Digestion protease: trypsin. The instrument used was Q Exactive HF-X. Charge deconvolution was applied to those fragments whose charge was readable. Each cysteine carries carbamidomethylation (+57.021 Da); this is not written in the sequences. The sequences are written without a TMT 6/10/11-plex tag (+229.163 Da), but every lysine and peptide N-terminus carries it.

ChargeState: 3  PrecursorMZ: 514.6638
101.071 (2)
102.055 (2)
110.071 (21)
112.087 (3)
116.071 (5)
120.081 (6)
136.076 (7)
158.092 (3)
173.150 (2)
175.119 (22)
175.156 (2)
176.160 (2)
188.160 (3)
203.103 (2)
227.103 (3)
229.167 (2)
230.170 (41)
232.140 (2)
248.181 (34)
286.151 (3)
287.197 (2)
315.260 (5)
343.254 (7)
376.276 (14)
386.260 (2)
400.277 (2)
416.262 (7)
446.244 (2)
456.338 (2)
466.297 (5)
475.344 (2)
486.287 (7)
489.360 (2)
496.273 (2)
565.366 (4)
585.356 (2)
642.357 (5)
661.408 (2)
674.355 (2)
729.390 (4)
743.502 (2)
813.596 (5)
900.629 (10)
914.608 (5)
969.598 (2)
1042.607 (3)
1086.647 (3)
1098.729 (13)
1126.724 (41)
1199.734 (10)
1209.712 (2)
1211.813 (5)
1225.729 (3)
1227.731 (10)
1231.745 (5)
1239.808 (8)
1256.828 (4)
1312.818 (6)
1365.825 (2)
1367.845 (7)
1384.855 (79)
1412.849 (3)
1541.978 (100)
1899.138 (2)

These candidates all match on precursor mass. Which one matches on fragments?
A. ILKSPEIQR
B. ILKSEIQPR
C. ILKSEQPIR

A - ILKSPEIQR.

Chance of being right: 0.99
Matched peaks: y1 = 175.119, y3 = 416.262, y5 = 642.357, y6 = 729.390, y7 = 1086.647, y8 = 1199.734, b1 = 343.254, b2 = 456.338, b3 = 813.596, b4 = 900.629, b6 = 1126.724, b7 = 1239.808, y1-NH3 = 158.092, y2-NH3 = 286.151, a1 = 315.260, a6 = 1098.729, a7 = 1211.813, precursor = 1541.978, immonium Q = 101.071, immonium E = 102.055, immonium R-NH3 = 112.087, intact tag = 230.170